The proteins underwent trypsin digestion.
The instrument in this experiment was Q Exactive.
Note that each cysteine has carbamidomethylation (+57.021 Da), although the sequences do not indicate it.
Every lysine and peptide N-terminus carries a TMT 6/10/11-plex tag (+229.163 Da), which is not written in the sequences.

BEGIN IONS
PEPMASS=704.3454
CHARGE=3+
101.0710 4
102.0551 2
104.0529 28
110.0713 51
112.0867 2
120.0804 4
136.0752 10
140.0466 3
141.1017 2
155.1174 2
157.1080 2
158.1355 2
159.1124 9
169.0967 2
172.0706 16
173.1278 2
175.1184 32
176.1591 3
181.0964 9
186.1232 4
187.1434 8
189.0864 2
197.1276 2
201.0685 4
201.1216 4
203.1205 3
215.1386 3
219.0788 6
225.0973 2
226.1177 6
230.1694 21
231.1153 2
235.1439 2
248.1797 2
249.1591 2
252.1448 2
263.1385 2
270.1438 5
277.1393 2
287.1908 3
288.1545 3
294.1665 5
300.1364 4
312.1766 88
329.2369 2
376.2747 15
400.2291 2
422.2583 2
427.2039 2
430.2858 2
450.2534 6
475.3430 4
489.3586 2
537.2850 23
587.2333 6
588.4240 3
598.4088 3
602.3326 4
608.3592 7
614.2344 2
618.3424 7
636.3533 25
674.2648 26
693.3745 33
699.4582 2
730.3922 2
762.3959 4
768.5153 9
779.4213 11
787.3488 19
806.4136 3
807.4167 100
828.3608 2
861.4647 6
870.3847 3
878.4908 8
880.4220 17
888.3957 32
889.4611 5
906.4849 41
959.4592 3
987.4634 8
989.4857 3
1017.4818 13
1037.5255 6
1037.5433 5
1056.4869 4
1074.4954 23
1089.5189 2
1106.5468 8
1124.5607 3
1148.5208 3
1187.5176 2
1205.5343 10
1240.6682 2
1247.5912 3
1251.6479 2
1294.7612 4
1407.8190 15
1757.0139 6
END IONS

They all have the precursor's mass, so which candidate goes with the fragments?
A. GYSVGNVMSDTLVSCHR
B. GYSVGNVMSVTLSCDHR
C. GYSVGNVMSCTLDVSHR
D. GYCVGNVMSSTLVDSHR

Candidate B. The counts of b and y ions that match are 14 for A, 19 for B, 14 for C and 5 for D.

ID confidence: confident, 99%
Annotated peaks: y1+ (175.1184), y2+ (312.1766), y3+ (427.2039), y4+ (587.2333), y5+ (674.2648), y6+ (787.3488), y7+ (888.3957), y8+ (987.4634), y9+ (1074.4954), y10+ (1205.5343), b1+ (287.1908), b2+ (450.2534), b3+ (537.2850), b4+ (636.3533), b5+ (693.3745), b6+ (807.4167), b7+ (906.4849), b8+ (1037.5255), b9+ (1124.5607), y1-H2O+ (157.1080), y2-H2O+ (294.1665), y7-H2O+ (870.3847), y9-H2O+ (1056.4869), y10-H2O+ (1187.5176), b4-H2O+ (618.3424), b7-NH3+ (889.4611), b9-H2O+ (1106.5468), a2+ (422.2583), a4+ (608.3592), a6+ (779.4213), a7+ (878.4908), int(GN) (172.0706), int(VT-CO) (173.1278), int(TL-CO) (187.1434), int(TL-H2O) (197.1276), int(MS-H2O) (201.0685), int(VT) (201.1216), int(VM-CO) (203.1205), int(TL) (215.1386), int(MS) (219.0788), int(VM) (231.1153), int(SVT-H2O) (270.1438), int(SVT) (288.1545), M immonium (104.0529), H immonium (110.0713), R-NH3 immonium (112.0867), Y immonium (136.0752), cleaved tag (230.1694)